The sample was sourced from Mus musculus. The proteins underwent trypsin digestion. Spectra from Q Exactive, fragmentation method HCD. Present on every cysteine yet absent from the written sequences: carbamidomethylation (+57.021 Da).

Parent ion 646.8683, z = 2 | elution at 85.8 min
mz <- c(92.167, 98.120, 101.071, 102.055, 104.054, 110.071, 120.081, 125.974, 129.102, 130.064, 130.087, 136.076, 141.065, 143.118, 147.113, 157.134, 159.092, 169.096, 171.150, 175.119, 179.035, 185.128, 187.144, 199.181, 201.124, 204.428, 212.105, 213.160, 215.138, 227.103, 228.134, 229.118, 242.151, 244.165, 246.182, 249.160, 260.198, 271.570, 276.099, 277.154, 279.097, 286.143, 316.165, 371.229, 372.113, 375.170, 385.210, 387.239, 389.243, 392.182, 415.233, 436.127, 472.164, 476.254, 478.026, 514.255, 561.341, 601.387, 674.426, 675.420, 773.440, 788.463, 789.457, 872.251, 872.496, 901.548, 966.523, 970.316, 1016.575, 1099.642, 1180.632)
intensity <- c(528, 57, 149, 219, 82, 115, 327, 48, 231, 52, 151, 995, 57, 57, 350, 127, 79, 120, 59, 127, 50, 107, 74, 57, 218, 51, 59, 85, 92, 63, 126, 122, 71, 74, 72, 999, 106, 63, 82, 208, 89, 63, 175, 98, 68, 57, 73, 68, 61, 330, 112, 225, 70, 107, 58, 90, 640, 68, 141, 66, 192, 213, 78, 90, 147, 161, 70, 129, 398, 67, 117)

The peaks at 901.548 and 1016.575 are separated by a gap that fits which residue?
Spacing 115.027 -> aspartate (D), residue mass 115.027.

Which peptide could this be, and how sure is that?
1. IYDLNIPAFVK [99%]

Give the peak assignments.
* 120.081 = imm. F
* 129.102 = y1-H2O+
* 130.087 = y1-NH3+
* 136.076 = imm. Y
* 147.113 = y1+
* 169.096 = PA internal
* 201.124 = DL-CO internal
* 228.134 = LN internal
* 229.118 = DL internal
* 246.182 = y2+
* 249.160 = a2+
* 277.154 = b2+
* 279.097 = YD internal
* 316.165 = PAF internal
* 392.182 = b3+
* 415.233 = PAFV internal
* 561.341 = y5+
* 674.426 = y6+
* 788.463 = y7+
* 901.548 = y8+
* 1016.575 = y9+